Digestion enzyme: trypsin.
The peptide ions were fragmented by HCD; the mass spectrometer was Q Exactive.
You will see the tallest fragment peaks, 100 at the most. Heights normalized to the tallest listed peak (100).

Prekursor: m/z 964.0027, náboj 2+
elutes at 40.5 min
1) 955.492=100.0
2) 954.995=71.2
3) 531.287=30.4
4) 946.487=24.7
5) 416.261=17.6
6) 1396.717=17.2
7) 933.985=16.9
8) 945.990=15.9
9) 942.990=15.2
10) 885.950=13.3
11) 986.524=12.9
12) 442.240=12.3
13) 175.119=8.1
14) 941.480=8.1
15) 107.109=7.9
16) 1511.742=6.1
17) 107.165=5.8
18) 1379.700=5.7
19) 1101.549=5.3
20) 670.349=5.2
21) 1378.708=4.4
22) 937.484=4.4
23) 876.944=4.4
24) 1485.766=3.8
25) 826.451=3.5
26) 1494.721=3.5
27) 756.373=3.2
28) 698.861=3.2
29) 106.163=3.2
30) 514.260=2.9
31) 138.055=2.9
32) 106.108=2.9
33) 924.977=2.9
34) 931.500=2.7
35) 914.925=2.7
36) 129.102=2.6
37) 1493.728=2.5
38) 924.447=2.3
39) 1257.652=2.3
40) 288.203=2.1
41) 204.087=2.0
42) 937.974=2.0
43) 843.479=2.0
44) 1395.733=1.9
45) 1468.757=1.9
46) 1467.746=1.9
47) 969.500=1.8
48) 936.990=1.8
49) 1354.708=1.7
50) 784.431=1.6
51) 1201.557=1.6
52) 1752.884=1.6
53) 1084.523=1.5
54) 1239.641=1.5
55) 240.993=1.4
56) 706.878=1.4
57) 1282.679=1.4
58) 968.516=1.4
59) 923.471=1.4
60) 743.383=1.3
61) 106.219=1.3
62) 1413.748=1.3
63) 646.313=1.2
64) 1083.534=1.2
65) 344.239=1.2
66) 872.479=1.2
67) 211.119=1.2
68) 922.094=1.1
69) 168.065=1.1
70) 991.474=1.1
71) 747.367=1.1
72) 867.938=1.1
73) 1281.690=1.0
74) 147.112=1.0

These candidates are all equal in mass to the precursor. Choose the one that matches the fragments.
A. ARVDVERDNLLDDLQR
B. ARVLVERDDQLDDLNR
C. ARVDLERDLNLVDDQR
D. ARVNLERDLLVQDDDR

Option A. Matched b and y ions by option: 21 for A, 3 for B, 7 for C and 3 for D.

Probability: 0.99
Fragment assignments:
955.492 precursor-17(2+)
954.995 precursor-18(2+)
531.287 y4
416.261 y3
1396.717 b12
986.524 y8
442.240 b4
175.119 y1
941.480 b8
1511.742 b13
1379.700 b12-17
1101.549 y9
670.349 b6
1378.708 b12-18
876.944 b15(2+)
1485.766 y12
826.451 b7
1494.721 b13-17
756.373 b13(2+)
698.861 b12(2+)
514.260 y4-17
1493.728 b13-18
924.447 b8-17
1257.652 y10
1468.757 y12-18 isotope
1467.746 y12-18
969.500 y8-17
1752.884 b15
1084.523 y9-17
1239.641 y10-18
968.516 y8-18
923.471 b8-18
743.383 y12(2+)
646.313 y5
1083.534 y9-18
872.479 y7
211.119 b2-17
747.367 b13-18(2+)
867.938 b15-18(2+)
1281.690 b11